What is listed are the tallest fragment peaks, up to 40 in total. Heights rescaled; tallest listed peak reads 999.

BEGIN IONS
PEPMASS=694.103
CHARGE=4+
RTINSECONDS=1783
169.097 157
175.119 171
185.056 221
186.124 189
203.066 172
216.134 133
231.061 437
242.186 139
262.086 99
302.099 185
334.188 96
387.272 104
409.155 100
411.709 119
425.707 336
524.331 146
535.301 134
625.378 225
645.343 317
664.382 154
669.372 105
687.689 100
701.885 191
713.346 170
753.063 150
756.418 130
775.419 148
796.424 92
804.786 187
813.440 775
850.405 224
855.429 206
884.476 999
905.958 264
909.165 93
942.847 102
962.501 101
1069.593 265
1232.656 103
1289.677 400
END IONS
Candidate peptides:
- DDASKPVHLTC(cam)FIGYK(cam)AGMTHIVR | probable
Theoretical neutral mass: 2772.3840 Da
Intensity explained: 82%
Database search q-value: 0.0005
Precursor neutral mass: 2772.383 Da
Identified fragments: 175.119 -> y1, 203.066 -> a2, 216.134 -> int(SK), 231.061 -> b2, 262.086 -> int(TC(cam)), 302.099 -> b3, 334.188 -> int(PVH), 387.272 -> y3, 409.155 -> int(TC(cam)F), 425.707 -> b8^2, 524.331 -> y4, 535.301 -> y9^2, 625.378 -> y5, 645.343 -> y11^2, 687.689 -> y17^3, 701.885 -> y12^2, 713.346 -> b7, 753.063 -> y19^3, 756.418 -> y6, 775.419 -> y13^2, 813.440 -> y7, 850.405 -> b8, 855.429 -> y14^2, 884.476 -> y8, 905.958 -> y15^2, 962.501 -> y16^2, 1069.593 -> y9, 1232.656 -> y10, 1289.677 -> y11

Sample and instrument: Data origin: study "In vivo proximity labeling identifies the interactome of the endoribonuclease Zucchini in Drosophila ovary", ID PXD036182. The material is from Drosophila melanogaster. Experimental condition: material: ovary; genotype: transgenic Zucchini-TurboID; treatment: bait: Zucchini-TurboID; extract: streptavidin-enriched biotinylated peptides. For digestion, trypsin was used. The mass spectrometer used was Orbitrap Eclipse, with HCD as the fragmentation method.